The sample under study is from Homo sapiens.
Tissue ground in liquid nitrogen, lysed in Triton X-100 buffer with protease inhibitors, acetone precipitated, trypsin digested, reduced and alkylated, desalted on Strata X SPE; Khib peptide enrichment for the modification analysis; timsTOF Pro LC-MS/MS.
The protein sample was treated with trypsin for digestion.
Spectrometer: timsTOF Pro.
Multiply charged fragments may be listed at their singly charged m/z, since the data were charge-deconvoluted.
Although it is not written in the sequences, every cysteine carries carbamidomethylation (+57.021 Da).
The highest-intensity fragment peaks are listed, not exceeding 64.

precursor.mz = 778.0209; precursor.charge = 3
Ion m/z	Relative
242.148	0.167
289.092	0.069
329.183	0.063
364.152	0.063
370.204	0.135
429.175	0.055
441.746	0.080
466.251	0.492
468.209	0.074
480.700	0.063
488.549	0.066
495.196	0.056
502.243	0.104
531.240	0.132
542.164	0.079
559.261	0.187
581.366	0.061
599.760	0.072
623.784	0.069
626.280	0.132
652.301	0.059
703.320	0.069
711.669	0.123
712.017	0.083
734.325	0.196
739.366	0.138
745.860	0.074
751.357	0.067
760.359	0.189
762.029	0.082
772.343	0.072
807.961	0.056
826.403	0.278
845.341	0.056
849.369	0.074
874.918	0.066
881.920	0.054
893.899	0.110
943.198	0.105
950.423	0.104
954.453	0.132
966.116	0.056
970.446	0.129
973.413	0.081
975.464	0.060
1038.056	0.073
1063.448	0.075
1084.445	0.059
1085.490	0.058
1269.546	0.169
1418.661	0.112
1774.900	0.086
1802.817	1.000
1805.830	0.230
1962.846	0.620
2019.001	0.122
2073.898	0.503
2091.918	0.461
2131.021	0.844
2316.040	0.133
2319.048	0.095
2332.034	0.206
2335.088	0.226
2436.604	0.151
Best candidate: IQQCPGTETAEYQSLCPHGR (0.99)
Modified residues: only the fixed ones | Chemical formula: C96H150N30O34S2 | Backbone bonds with an ion: 11 of 19 | Neutral mass: 2331.041 Da | Stretches of unproven order: I1-Q2, P5-E8, T9-A10, P17-R20
Peak identities:
1802.817: y16
1962.846: y17
2073.898: y18-NH3
466.251: y4
826.403: y7
2332.034: prec
559.261: y9++
242.148: b2
739.366: y6
370.204: b3
626.280: y5
954.453: y8
1418.661: y12
973.413: y17-NH3++
772.343: prec-NH3+++
623.784: y10++
329.183: int QSL
364.152: int AEY